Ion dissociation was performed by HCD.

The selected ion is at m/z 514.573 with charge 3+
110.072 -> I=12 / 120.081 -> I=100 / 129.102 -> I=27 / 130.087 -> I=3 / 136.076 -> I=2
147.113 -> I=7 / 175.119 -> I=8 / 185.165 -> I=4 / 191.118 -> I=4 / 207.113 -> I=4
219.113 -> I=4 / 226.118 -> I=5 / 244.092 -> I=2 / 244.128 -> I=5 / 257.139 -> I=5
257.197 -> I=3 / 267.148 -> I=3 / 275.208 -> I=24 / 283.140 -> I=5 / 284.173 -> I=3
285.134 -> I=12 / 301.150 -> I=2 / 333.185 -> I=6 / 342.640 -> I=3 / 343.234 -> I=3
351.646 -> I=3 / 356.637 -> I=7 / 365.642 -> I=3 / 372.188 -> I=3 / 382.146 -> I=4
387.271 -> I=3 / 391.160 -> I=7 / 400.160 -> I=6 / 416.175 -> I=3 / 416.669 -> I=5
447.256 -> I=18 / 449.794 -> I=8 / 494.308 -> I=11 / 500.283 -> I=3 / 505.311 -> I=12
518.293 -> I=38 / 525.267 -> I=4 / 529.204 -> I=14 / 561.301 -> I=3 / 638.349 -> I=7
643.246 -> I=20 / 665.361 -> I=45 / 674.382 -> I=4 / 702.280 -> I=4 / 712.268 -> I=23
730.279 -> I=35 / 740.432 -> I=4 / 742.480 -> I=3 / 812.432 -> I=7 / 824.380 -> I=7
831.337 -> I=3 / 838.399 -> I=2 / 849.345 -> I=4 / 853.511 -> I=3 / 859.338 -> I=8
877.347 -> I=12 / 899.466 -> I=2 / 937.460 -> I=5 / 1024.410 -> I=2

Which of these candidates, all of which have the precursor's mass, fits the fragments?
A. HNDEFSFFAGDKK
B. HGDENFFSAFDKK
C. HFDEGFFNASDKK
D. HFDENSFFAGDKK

The answer is D. The number of matched b and y ions is 13 for A, 2 for B, 5 for C and 16 for D.

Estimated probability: 99%
Peak labels: 110.072 immonium H, 120.081 immonium F, 129.102 y1-H2O, 130.087 y1-NH3, 147.113 y1, 191.118 internal FA-CO, 219.113 internal FA, 244.092 internal EN, 244.128 internal DK, 257.139 a2, 257.197 y2-H2O, 275.208 y2, 285.134 b2, 301.150 internal GDK, 333.185 y6²⁺, 356.637 b6-H2O²⁺, 365.642 b6²⁺, 372.188 internal AGDK, 382.146 b3-H2O, 391.160 internal FAGD, 400.160 b3, 447.256 y4, 500.283 y5-H2O, 518.293 y5, 529.204 b4, 643.246 b5, 665.361 y6, 702.280 a6, 712.268 b6-H2O, 730.279 b6, 812.432 y7, 859.338 b7-H2O, 877.347 b7, 899.466 y8, 1024.410 b8